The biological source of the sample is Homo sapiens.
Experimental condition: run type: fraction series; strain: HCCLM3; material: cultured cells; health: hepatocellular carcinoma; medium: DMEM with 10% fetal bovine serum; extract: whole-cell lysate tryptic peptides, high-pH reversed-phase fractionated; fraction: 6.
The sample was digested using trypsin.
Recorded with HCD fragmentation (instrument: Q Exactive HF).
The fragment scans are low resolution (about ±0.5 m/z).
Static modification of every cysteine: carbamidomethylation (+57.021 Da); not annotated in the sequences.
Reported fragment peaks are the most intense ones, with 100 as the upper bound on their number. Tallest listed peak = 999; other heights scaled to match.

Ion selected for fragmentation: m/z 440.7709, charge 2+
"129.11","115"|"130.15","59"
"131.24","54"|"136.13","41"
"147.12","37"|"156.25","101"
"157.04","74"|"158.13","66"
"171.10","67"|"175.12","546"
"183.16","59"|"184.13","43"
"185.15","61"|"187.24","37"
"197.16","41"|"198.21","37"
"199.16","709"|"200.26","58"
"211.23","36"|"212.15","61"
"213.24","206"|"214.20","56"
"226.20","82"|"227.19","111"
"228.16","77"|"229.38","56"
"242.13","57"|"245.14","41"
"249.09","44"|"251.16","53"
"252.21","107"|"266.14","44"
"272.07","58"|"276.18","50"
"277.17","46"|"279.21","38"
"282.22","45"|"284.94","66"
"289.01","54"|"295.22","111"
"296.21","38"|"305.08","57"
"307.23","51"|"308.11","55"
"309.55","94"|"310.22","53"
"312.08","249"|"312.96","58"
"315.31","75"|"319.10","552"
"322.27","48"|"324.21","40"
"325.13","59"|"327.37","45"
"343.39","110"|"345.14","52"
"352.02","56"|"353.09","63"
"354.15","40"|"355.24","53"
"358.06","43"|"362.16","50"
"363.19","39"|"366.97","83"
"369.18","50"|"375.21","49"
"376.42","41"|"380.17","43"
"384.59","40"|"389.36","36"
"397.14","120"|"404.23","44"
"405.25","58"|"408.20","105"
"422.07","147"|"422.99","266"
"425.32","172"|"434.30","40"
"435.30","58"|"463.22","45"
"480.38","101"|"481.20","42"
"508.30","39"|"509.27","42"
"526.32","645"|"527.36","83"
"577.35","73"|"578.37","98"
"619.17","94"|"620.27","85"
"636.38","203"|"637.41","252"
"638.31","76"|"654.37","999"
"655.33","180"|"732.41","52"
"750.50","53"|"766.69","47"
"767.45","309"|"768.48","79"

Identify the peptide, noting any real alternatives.
LLQTLHR 99%

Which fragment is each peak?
[(175.12, "y(1)"), (199.16, "a(2)"), (227.19, "b(2)"), (295.22, "y(2)-NH3"), (312.08, "y(2)"), (355.24, "b(3)"), (408.20, "y(3)-NH3"), (425.32, "y(3)"), (508.30, "y(4)-H2O"), (509.27, "y(4)-NH3"), (526.32, "y(4)"), (527.36, "y(4) isotope"), (636.38, "y(5)-H2O"), (654.37, "y(5)"), (655.33, "y(5) isotope"), (767.45, "y(6)"), (768.48, "y(6) isotope")]

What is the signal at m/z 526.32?
The m/z 526.32 peak is y(4), meaning the last 4 residues (TLHR), charge 1+.

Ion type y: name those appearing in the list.
y1, y2, y3, y4, y5 and y6.

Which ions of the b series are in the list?
b2 and b3.